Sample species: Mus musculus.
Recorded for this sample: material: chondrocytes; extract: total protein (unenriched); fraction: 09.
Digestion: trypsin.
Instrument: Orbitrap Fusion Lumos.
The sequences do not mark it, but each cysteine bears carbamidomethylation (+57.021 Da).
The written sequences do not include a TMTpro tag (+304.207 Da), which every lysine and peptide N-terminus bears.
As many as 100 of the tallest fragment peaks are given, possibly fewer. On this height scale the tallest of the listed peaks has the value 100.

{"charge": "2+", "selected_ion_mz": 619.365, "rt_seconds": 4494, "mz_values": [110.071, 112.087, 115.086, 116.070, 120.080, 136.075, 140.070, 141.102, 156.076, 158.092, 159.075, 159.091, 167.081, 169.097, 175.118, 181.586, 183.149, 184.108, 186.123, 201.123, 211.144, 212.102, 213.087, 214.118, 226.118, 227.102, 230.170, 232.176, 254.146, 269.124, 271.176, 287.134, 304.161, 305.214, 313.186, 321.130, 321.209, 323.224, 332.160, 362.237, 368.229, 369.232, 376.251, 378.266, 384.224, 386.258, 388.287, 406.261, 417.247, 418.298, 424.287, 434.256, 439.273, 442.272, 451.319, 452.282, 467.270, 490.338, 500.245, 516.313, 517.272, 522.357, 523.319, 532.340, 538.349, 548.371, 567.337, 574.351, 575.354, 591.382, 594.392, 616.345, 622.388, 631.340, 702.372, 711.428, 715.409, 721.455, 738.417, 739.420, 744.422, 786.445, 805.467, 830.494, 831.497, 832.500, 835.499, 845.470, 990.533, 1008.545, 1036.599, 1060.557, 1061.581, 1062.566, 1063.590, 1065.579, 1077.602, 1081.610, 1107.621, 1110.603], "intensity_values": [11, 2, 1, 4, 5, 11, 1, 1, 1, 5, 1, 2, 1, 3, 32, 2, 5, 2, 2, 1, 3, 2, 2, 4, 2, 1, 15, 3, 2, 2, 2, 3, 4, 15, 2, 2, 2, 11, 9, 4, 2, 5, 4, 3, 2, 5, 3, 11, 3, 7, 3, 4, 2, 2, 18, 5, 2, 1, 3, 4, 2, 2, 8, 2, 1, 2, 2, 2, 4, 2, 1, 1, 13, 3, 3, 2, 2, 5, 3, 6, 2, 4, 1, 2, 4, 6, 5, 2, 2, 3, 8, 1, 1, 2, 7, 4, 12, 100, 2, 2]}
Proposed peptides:
  FAVVNVER - 99%
Mods: only the fixed ones; Calculated monoisotopic mass: 1236.7151 Da; Protein: Deoxynucleotidyltransferase terminal-interacting protein 2 (Dnttip2, Q8R2M2); Location: 367-374; Organism: Mus musculus; Neutral mass: 1236.715 Da
Identified fragments: 175.118 y1, 304.161 y2, 517.272 y4, 616.345 y5, 715.409 y6, 786.445 y7, 452.282 b1, 523.319 b2, 622.388 b3, 721.455 b4, 835.499 b5, 158.092 y1-NH3, 287.134 y2-NH3, 500.245 y4-NH3, 424.287 a1, 594.392 a3, 313.186 int VVN, 384.224 int AVVN, 112.087 Imm-R-NH3, 120.080 Imm-F, 305.214 whole tag